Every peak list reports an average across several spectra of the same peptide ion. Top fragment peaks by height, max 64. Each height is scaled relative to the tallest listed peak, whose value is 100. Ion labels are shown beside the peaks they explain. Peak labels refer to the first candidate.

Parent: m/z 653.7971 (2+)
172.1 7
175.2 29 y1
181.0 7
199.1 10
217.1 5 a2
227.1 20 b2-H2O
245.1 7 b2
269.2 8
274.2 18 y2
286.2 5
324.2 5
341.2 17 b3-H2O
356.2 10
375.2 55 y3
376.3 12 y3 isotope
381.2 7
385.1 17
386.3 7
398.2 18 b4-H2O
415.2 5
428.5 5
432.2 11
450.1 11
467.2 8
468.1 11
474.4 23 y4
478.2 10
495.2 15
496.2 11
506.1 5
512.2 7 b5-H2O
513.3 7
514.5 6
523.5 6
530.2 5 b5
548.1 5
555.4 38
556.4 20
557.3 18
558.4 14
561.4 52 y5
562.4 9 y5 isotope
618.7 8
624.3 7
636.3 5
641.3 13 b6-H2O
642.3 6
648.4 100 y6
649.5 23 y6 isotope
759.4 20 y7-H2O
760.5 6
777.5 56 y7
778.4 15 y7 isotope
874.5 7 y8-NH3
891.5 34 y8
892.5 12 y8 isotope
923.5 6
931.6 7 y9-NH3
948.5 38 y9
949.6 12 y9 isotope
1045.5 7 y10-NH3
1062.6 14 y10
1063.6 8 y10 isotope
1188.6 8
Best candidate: EDNGNESSVTVR
Certainty: 0.99
PTMs: none | Calculated mass: 1305.5797 Da | Cleavages seen: 10 of 11

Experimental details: The sample is from Zea mays. The spectra were recorded with HCD fragmentation. Fragment masses are of low resolution, good to about 0.5 m/z.